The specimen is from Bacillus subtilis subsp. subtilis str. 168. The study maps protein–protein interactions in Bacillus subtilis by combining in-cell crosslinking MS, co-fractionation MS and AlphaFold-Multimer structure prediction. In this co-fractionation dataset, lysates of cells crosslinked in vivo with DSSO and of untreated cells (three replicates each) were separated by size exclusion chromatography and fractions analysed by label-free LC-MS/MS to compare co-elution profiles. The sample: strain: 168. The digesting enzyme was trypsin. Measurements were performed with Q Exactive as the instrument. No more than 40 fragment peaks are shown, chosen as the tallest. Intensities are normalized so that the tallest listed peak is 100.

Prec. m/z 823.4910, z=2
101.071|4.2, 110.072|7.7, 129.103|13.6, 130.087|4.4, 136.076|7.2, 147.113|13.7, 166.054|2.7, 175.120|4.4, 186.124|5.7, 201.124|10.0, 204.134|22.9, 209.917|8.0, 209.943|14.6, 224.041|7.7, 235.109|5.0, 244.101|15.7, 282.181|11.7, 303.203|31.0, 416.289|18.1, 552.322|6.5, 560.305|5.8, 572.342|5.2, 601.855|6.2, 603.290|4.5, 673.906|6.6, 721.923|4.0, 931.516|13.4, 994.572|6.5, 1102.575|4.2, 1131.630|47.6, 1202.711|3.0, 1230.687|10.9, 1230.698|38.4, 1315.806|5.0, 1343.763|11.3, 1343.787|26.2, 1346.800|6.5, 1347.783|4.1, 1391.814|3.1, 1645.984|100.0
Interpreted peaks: 147.113: y1 +K; 204.134: y2 +G; 303.203: y3 +V; 416.289: y4 +I; 1346.800: y12; 673.906: y12++; 201.124: b2 +IS; 994.572: b9; 1131.630: b10 +H; 1230.698: b11 +V; 1343.787: b12 +I; 721.923: b13++ +V; 129.103: y1-H2O; 130.087: y1-NH3; 186.124: y2-H2O; 282.181: b3-H2O; 1202.711: a11; 1645.984: parent; 110.072: immonium H
Best candidate: ISVPVNRVEHVIVGK
Probability: 0.99
Other possibilities: n/a
Mods: none | Molecular formula: C74H128N22O20 | Theoretical neutral mass: 1644.9675 Da | Mass error: -0.0 ppm | Intensity explained: 72% | Bond coverage: 8 of 14 | Protein match: tRNA uridine(34) hydroxylase (trhO, O31457) | Organism: Bacillus subtilis | Observed mass: 1644.967 Da | Residues the ladder does not order: I1-S2, P4-E9